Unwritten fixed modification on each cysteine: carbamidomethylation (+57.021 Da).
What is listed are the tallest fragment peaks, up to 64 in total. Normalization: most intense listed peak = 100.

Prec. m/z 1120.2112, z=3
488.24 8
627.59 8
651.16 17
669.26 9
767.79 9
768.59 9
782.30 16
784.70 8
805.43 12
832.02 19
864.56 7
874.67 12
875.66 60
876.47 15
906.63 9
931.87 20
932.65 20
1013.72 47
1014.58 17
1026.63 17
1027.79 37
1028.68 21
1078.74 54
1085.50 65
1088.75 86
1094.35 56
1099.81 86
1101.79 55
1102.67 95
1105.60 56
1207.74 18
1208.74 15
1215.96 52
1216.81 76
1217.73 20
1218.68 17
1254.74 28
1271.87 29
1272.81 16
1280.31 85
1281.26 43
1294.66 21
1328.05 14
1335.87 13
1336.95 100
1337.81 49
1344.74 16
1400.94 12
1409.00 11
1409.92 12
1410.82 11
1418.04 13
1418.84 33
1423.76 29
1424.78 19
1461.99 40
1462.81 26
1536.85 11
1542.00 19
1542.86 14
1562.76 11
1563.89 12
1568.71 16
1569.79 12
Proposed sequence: EFCSYLQYLEYLSQNR[Label:13C(6)15N(4)]PPPNAYELFAK[Label:13C(6)15N(2)] (99%)
PTMs: a heavy SILAC label on R16 and a heavy SILAC label on K27; Molecular formula: C143[13C]12H222N30[15N]6O45S; Theoretical neutral mass: 3357.6135 Da; Precursor mass error: -0.5 ppm; Bonds covered: 13 of 26; Source protein: Protein arginine N-methyltransferase 5 (PRMT5, O14744); Protein positions: 276-302; Organism: Homo sapiens
Peak labels:
627.59 y11(2+)
669.26 b5-H2O
767.79 y13(2+)
782.30 b6-H2O
832.02 y14(2+)
875.66 y15(2+)
931.87 y16(2+)
1013.72 y17(2+)
1101.79 b17(2+)
1215.96 y20(2+)
1254.74 y11
1280.31 y21(2+)
1336.95 y22(2+)
1418.04 y23(2+)
1461.99 y24(2+)
1542.00 y25(2+)

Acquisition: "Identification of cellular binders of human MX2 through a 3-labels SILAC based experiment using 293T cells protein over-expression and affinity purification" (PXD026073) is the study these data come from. Sampled organism(s): Homo sapiens. Sample conditions: strain: 293T; material: cell lysate; extract: streptavidin affinity purification. The protease here was trypsin. Mass spectrometer used: LTQ Orbitrap Velos. Low-resolution MS/MS; allow 0.5 m/z on fragment masses.